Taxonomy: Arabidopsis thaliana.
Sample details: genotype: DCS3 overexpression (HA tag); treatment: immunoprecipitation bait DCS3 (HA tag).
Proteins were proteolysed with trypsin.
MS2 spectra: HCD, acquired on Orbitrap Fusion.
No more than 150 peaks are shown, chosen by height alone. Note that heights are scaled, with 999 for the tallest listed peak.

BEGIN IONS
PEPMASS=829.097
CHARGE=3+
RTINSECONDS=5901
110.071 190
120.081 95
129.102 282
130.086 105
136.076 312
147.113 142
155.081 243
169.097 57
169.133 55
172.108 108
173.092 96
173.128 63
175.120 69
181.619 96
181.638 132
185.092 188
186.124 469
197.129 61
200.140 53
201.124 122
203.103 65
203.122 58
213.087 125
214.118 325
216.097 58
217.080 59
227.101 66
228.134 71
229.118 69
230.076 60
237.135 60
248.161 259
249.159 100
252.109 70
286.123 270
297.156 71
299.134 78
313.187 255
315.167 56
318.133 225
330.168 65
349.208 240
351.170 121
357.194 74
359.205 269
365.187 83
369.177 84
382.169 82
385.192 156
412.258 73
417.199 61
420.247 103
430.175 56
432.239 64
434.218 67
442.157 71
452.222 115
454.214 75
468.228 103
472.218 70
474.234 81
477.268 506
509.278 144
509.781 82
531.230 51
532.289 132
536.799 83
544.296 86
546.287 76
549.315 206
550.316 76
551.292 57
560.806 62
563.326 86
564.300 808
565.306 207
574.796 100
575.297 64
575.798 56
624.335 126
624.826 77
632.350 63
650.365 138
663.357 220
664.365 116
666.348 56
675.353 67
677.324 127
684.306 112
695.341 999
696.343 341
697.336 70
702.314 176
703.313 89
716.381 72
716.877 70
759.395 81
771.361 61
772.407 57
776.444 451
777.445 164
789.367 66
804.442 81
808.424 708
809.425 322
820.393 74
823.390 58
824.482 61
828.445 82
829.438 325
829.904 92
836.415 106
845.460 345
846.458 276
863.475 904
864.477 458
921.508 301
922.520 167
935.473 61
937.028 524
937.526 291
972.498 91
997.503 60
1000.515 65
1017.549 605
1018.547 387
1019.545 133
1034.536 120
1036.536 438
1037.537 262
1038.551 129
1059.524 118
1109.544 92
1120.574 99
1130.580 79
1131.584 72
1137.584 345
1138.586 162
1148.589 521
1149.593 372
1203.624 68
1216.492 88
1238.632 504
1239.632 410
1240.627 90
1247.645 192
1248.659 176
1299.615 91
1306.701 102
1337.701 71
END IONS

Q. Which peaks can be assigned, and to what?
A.
| m/z | ion |
|---|---|
| 110.071 | H immonium |
| 129.102 | y1-H2O |
| 130.086 | y1-NH3 |
| 147.113 | y1 |
| 155.081 | PG internal |
| 173.092 | AT internal |
| 173.128 | LS-CO internal |
| 185.092 | SP internal |
| 186.124 | a2 |
| 200.140 | NL-CO internal |
| 201.124 | LS internal |
| 203.103 | TT internal |
| 214.118 | b2 |
| 216.097 | SGA internal |
| 217.080 | TD internal |
| 228.134 | NL internal |
| 229.118 | DL internal |
| 237.135 | VH internal |
| 248.161 | y2 |
| 252.109 | HN internal |
| 286.123 | PGM internal |
| 297.156 | NLS-H2O internal |
| 313.187 | b3 |
| 315.167 | NLS internal |
| 318.133 | TTD internal |
| 330.168 | TDL internal |
| 349.208 | y3 |
| 385.192 | PGMV internal |
| 412.258 | b4 |
| 417.199 | VTTD internal |
| 420.247 | y4 |
| 432.239 | b8^2 |
| 477.268 | y5 |
| 509.278 | b10^2 |
| 509.781 | b10^2 M+1 |
| 532.289 | b5-NH3 |
| 546.287 | y6-H2O |
| 549.315 | b5 |
| 550.316 | b5 M+1 |
| 564.300 | y6 |
| 565.306 | y6 M+1 |
| 574.796 | b11^2 |
| 575.297 | b11^2 M+1 |
| 575.798 | b11^2 M+2 |
| 624.335 | b12^2 |
| 663.357 | b6 |
| 664.365 | b6 M+1 |
| 666.348 | b13-NH3^2 |
| 677.324 | y7-H2O |
| 695.341 | y7 |
| 696.343 | y7 M+1 |
| 716.381 | b14-H2O^2 |
| 716.877 | b14-H2O^2 M+1 |
| 776.444 | b7 |
| 777.445 | b7 M+1 |
| 808.424 | y8 |
| 809.425 | y8 M+1 |
| 845.460 | b8-H2O |
| 846.458 | b8-H2O M+1 |
| 863.475 | b8 |
| 864.477 | b8 M+1 |
| 921.508 | y9 |
| 1000.515 | b10-NH3 |
| 1017.549 | b10 |
| 1018.547 | b10 M+1 |
| 1019.545 | b10 M+2 |
| 1036.536 | y10 |
| 1037.537 | y10 M+1 |
| 1130.580 | b11-H2O |
| 1131.584 | b11-H2O M+1 |
| 1137.584 | y11 |
| 1138.586 | y11 M+1 |
| 1148.589 | b11 |
| 1149.593 | b11 M+1 |
| 1238.632 | y12 |
| 1239.632 | y12 M+1 |
| 1240.627 | y12 M+2 |
| 1337.701 | y13 |

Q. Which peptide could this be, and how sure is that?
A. NVVVHNLSPGMVTTDLLMSGATTK (99%)

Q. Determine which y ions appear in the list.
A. y1, y2, y3, y4, y5, y6, y7, y8, y9, y10, y11, y12 and y13.

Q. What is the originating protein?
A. Chlorophyll(ide) b reductase NOL, chloroplastic (NOL, Q8LEU3), residues 258 to 281 (shared; other genes: 2).

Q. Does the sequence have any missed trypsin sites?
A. Zero.

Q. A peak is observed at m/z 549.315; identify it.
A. The m/z 549.315 peak is b5, meaning the first 5 residues (NVVVH), charge 1+.